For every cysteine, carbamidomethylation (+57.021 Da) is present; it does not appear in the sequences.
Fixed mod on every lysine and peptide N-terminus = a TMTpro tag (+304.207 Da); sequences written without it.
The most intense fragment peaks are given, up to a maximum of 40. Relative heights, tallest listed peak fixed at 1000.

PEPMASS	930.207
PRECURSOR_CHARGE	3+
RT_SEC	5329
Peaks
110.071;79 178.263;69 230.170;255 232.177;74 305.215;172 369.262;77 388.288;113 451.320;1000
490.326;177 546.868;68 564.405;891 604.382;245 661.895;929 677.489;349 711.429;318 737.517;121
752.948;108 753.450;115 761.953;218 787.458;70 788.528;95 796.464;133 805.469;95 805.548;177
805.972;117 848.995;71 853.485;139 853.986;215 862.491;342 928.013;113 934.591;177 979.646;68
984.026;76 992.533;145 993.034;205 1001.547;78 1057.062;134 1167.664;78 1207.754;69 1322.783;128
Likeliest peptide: KLELDDVTSNMEQIIK
Est. probability: 99%
Not ruled out: none
Formula: C104[13C]21H213N23[15N]6O38S
Calculated monoisotopic mass: 2787.5874 Da
Matched intensity: 87%
Bonds covered: 14 of 15
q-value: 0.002
Neutral mass: 2787.599 Da
Peak assignments:
* 451.320 = y1
* 564.405 = y2
* 677.489 = y3
* 805.548 = y4
* 934.591 = y5
* 737.517 = b1
* 369.262 = b1^2+
* 979.646 = b3
* 490.326 = b3^2+
* 546.868 = b4^2+
* 1207.754 = b5
* 604.382 = b5^2+
* 1322.783 = b6
* 661.895 = b6^2+
* 711.429 = b7^2+
* 761.953 = b8^2+
* 805.469 = b9^2+
* 862.491 = b10^2+
* 928.013 = b11^2+
* 992.533 = b12^2+
* 788.528 = y4-NH3
* 752.948 = b8-H2O^2+
* 796.464 = b9-H2O^2+
* 853.485 = b10-H2O^2+
* 984.026 = b12-NH3^2+
* 305.215 = cleaved tag
* 753.450 = b8-H2O^2+ isotope
* 805.972 = b9^2+ isotope
* 853.986 = b10-H2O^2+ isotope
* 993.034 = b12^2+ isotope

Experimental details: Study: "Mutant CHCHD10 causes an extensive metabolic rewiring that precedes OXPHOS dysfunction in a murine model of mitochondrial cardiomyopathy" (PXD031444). Organism of origin: Mus musculus. The digestion used trypsin. MS2 spectra: HCD, acquired on Orbitrap Fusion Lumos.